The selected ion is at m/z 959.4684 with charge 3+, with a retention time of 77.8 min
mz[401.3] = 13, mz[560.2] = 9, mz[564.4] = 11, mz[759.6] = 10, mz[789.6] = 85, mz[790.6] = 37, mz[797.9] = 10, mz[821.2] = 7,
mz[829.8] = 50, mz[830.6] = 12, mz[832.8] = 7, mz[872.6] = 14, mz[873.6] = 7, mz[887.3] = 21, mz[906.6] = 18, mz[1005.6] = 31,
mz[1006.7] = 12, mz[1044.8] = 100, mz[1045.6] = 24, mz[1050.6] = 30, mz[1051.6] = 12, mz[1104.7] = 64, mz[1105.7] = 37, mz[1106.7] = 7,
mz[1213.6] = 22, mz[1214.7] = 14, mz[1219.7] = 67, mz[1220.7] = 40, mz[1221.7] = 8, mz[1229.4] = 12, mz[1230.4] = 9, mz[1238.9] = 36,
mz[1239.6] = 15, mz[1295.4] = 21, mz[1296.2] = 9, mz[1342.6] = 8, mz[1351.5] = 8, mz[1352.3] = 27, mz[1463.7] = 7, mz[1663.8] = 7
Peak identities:
y_3 401.3
y_4 564.4
y_6 789.6
y_6 M+1 790.6
y_13-NH3++ 821.2
y_13++ 829.8
b_11++ 832.8
y_14++ 887.3
b_4 906.6
b_5 1005.6
b_5 M+1 1006.7
b_14++ 1044.8
y_8 1050.6
y_8 M+1 1051.6
b_6 1104.7
b_6 M+1 1105.7
y_9 1213.6
y_9 M+1 1214.7
b_7 1219.7
b_7 M+1 1220.7
b_17++ 1238.9
b_18++ 1295.4
y_10 1342.6
b_19++ 1351.5
b_9 1463.7
b_11 1663.8
Matches:
1) (+304.21)-YQYFVVDPM(+15.99)AEYNM(+15.99)PQYILR [near certain]
Mods: an iTRAQ 8-plex tag on the N-terminus, oxidation on M9 and oxidation on M14
Theoretical neutral mass: 2875.3868 Da
Error: -1.2 ppm
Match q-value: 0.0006
Measured neutral mass: 2875.383 Da
Order taken from the database: Y1-F4, P8-M9, N13-M14, P15-Q16

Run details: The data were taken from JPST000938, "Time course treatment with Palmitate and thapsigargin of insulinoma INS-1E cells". The sample derives from Rattus rattus. Proteolytic enzyme: trypsin. Precursors were fragmented using CID; instrument: LTQ Orbitrap Velos. Fragment tolerance: 0.5 m/z.